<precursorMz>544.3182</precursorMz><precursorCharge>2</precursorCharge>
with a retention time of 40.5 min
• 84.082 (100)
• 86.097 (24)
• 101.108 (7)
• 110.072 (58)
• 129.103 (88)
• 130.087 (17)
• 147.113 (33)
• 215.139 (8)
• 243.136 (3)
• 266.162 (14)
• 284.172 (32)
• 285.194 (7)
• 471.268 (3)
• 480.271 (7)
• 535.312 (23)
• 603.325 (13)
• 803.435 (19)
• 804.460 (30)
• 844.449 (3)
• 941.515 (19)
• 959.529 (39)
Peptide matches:
* KGVTVGYVHK: 0.99
Modified residues: none
Chemical formula: C50H82N14O13
Theoretical neutral mass: 1086.6186 Da
Precursor error: +3.0 ppm
Share of listed intensity explained: 93%
Bonds covered: 5 of 9
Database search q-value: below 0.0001
From protein: SH3b domain-containing protein (PP_1245, Q88NG4)
Protein's organism: Pseudomonas putida
Precursor neutral mass: 1086.622 Da
Order not fixed by the main ion series: G2-V3, T4-V5, G6-V8
Fragment matches:
  84.082 imm(K-17)
  101.108 a1
  110.072 imm(H)
  129.103 y1-18
  130.087 y1-17
  147.113 y1
  266.162 y2-18
  284.172 y2
  285.194 b3
  471.268 b9^2
  480.271 y9^2
  535.312 parent-18^2
  603.325 y5
  803.435 y7
  804.460 b8
  941.515 b9
  959.529 y9

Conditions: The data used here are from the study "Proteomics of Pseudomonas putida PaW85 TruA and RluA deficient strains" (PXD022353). Sample: Pseudomonas putida KT2440. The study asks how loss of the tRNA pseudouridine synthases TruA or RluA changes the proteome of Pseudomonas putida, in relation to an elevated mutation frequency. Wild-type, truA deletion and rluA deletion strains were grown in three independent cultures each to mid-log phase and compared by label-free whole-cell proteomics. Sample details: strain: PaW85 (KT2440 isogenic); material: whole cells; genotype: truA deletion; medium: M9 glucose + casamino acids; time: mid-log phase. Digestion was done with trypsin. MS instrument: LTQ Orbitrap XL.